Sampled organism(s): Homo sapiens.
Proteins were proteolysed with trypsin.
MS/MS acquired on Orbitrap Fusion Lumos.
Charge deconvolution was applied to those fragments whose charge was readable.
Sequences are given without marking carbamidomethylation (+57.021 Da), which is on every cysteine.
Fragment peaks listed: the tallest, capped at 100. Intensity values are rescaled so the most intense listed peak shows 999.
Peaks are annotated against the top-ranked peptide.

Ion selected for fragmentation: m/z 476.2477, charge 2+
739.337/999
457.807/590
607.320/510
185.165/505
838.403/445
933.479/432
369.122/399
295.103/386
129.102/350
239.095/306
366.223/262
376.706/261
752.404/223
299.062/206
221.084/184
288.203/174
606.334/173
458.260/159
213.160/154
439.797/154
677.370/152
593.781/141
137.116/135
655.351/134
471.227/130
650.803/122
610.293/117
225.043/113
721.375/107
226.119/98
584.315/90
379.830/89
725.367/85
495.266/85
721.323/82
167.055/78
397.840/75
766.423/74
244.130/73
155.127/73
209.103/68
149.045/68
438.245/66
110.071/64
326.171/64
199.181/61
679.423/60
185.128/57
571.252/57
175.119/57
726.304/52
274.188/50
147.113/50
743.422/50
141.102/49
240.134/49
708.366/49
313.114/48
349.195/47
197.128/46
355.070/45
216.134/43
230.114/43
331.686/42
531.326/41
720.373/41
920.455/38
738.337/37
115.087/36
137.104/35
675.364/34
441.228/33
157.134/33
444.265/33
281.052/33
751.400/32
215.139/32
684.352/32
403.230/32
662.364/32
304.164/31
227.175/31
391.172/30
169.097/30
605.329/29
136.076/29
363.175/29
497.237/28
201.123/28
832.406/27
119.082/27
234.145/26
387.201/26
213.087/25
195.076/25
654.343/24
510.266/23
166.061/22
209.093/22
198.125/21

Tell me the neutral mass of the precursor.
Applying (m/z − 1.00728) × 2 yields 950.481 Da.

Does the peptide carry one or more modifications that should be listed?
Yes, it is modified: a heavy SILAC label on K8.

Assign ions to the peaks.
155.13 -> y1 | 366.22 -> y3 | 495.27 -> y4 | 610.29 -> y5 | 739.34 -> y6 | 838.40 -> y7 | 213.16 -> b2 | 137.12 -> y1-H2O | 349.20 -> y3-NH3 | 721.32 -> y6-H2O | 185.17 -> a2

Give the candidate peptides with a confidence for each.
* IVEDEPNK[+8.0142]: firm, 99%

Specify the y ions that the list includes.
y1, y3, y4, y5, y6 and y7.

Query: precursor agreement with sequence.
Calc. m/z 476.2473, error +0.9 ppm.